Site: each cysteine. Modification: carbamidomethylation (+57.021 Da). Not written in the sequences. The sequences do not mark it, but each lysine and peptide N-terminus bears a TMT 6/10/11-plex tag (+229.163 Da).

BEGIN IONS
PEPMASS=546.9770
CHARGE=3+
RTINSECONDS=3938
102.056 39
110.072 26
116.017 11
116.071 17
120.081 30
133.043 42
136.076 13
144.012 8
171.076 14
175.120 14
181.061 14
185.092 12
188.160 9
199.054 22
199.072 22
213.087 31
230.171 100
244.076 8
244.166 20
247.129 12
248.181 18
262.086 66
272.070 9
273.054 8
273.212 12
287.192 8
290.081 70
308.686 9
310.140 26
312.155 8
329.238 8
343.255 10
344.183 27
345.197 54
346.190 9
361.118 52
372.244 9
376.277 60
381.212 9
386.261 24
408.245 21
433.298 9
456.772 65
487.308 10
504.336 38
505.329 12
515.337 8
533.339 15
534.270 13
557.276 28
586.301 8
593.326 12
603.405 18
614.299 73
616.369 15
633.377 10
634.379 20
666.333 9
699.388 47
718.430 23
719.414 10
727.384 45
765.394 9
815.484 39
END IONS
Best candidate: DPN[Deamidated]GLPPDVQK
P(correct): 98%
Lower-ranked matches: none found
PTMs: deamidation on N3
Molecular formula: C67[13C]8H121N15[15N]2O23
Theoretical neutral mass: 1637.9030 Da
Mass error: +3.7 ppm
Backbone bonds with an ion: 9 of 10
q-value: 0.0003
Protein match: Retinol binding protein 4 (RBP4, M5AXY1)
Measured neutral mass: 1637.909 Da
Labelled peaks:
230.17 cleaved tag
614.30 b4
456.77 y6++
376.28 y1
345.20 b1
699.39 a5
727.38 b5
815.48 y5
504.34 y2
557.28 b3
310.14 internal-PPD
718.43 y4
408.25 y5++
603.41 y3
487.31 y2-NH3
586.30 a4
312.16 internal-PDV

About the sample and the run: Sample from Felis catus. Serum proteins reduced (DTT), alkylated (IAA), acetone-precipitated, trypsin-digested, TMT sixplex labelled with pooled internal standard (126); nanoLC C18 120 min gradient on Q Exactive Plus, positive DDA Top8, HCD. Sample details: material: serum. Protein digestion was performed with trypsin.